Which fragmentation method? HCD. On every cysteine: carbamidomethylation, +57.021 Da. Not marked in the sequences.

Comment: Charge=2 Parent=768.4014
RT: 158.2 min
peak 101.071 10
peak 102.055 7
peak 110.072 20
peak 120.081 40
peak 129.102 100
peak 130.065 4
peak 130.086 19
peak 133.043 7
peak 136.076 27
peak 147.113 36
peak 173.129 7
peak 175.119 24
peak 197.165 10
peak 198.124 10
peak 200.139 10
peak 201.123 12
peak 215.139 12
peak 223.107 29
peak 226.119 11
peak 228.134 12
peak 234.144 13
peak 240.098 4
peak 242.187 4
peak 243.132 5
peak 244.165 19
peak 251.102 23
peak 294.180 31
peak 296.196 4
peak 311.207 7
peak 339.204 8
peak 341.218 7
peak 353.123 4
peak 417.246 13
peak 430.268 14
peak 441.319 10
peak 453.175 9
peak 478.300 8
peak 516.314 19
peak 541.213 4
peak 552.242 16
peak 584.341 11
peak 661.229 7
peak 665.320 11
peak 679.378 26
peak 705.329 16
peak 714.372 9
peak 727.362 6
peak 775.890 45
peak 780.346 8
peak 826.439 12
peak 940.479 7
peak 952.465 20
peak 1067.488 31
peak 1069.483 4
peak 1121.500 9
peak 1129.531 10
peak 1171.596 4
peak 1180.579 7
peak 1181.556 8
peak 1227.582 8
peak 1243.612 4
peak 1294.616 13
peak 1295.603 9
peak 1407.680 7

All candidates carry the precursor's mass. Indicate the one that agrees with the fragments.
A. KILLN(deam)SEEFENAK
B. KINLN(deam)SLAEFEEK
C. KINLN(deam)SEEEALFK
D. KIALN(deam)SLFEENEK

Select C (KINLN(deam)SEEEALFK). The matched b and y ions number 4 for A, 8 for B, 11 for C and 4 for D.

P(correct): 99%
Assigned peaks:
147.113: y1
294.180: y2
478.300: y4
952.465: y8
1067.488: y9
1180.579: y10
1294.616: y11
1407.680: y12
242.187: b2
584.341: b5
1129.531: b10
129.102: y1-H2O
130.086: y1-NH3
339.204: b3-NH3
341.218: internal INL
102.055: imm. E
120.081: imm. F